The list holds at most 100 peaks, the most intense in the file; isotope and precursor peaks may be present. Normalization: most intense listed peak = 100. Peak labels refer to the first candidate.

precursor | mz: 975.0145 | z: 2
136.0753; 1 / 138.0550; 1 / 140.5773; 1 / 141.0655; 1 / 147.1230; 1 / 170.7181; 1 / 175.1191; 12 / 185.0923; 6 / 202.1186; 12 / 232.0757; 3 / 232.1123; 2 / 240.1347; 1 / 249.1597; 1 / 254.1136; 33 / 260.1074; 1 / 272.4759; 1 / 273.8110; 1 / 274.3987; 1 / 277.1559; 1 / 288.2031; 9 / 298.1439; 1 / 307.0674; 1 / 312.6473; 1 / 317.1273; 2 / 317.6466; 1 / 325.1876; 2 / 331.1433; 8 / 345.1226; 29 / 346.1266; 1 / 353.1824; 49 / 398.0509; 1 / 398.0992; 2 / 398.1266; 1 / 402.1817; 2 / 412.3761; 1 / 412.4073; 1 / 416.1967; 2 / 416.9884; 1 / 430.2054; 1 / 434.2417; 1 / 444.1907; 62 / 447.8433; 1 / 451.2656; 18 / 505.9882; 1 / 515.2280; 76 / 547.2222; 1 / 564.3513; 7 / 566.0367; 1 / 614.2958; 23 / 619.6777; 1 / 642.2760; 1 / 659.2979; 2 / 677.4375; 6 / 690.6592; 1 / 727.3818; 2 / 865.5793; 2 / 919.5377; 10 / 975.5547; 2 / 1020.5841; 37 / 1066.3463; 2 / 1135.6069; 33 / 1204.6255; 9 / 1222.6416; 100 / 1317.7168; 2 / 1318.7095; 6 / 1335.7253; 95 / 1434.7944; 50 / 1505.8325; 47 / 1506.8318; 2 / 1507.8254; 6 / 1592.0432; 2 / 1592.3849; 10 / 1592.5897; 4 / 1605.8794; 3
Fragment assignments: imm Y (136.0753) | y1 (175.1191) | b2 (185.0923) | internal AC(cam) (232.0757) | internal C(cam)V-CO (232.1123) | internal LY-CO (249.1597) | internal C(cam)V (260.1074) | internal LY (277.1559) | y2 (288.2031) | a3 (317.1273) | internal AC(cam)V (331.1433) | b3 (345.1226) | b3 13C (346.1266) | internal AC(cam)VA (402.1817) | a4 (416.1967) | y3-NH3 (434.2417) | b4 (444.1907) | y3 (451.2656) | b5 (515.2280) | y4 (564.3513) | b6 (614.2958) | y5 (677.4375) | b7 (727.3818) | y7 (919.5377) | y8 (1020.5841) | y9 (1135.6069) | y10-H2O (1204.6255) | y10 (1222.6416) | y11-H2O (1317.7168) | y11-NH3 (1318.7095) | y11 (1335.7253) | y12 (1434.7944) | y13 (1505.8325) | y13 13C (1506.8318)
Top candidate: (ac)-AAC(cam)VAVISDTNQLLYLR (0.99)
Mods: acetylation on the N-terminus and carbamidomethylation on C3
Error: +2.9 ppm
Intensity explained: 81%
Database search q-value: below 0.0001
Protein: Trafficking protein particle complex subunit 2-like protein (G4VLM6)
Position in protein: 2-18
Taxon: Schistosoma mansoni
Measured neutral mass: 1948.014 Da
Order not fixed by the main ion series: A1-A2, N11-Q12

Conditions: Material from Schistosoma mansoni was analysed. Sample conditions: material: esophageal fragment; time: adult, 45 days after mouse infection. The digesting enzyme was trypsin.